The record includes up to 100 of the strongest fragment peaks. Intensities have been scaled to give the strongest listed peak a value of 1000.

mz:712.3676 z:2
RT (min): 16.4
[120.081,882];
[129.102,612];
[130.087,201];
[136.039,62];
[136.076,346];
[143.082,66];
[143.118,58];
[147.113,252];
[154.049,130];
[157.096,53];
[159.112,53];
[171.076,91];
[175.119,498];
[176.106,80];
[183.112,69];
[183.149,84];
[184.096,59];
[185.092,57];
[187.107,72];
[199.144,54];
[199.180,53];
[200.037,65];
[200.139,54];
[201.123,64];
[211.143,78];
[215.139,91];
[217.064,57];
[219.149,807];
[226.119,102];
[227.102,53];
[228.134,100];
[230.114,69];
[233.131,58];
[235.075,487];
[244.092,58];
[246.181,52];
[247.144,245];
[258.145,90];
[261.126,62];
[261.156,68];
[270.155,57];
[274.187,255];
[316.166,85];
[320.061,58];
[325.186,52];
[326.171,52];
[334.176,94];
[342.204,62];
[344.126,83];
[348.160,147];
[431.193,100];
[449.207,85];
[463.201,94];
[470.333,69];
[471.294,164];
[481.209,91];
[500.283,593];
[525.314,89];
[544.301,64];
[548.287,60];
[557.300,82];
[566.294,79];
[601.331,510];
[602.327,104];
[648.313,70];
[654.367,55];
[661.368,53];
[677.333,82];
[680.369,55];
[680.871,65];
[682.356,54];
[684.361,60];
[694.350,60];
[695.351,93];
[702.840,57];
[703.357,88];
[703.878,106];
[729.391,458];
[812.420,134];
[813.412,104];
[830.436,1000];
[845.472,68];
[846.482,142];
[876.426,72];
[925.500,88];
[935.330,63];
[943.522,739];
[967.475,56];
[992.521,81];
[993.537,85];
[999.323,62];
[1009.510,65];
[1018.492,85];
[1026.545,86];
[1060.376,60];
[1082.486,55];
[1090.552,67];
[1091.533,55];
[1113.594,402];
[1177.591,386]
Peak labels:
| m/z | ion |
|---|---|
| 120.081 | F immonium |
| 159.112 | internal VS-CO |
| 175.119 | y1 |
| 187.107 | internal VS |
| 215.139 | internal LT |
| 217.064 | internal SM(ox)-H2O |
| 219.149 | a2 |
| 227.102 | internal PE |
| 230.114 | internal TQ |
| 233.131 | internal M(ox)L-CO |
| 235.075 | internal SM(ox) |
| 247.144 | b2 |
| 261.126 | internal M(ox)L |
| 274.187 | y2 |
| 316.166 | b3-H2O |
| 326.171 | internal PEV |
| 334.176 | b3 |
| 348.160 | internal SM(ox)L |
| 449.207 | internal SM(ox)LT |
| 463.201 | b4-H2O |
| 481.209 | b4 |
| 500.283 | y4 |
| 601.331 | y5 |
| 677.333 | b6-H2O |
| 680.369 | prec-CH4SO++ |
| 680.871 | prec-CH4SO++ iso1 |
| 695.351 | b6 |
| 703.357 | prec-H2O++ |
| 729.391 | y6 |
| 812.420 | y7-H2O |
| 813.412 | y7-NH3 |
| 830.436 | y7 |
| 943.522 | y8 |
| 1090.552 | y9 |
| 1113.594 | y10-CH4SO |
| 1177.591 | y10 |
Call: FVSM(ox)LTQTPEVR
Confidence in the match: 99%
PTMs: oxidation on M4; Elemental formula: C62H102N16O20S; Monoisotopic mass: 1422.7177 Da; Error: +2.1 ppm; Intensity explained: 61%; Bond coverage: 9 of 11; Observed mass: 1422.721 Da; Order not shown by the fragments: F1-V2, P9-E10

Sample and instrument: The digesting enzyme was trypsin. Instrument and fragmentation method: Q Exactive HF, HCD.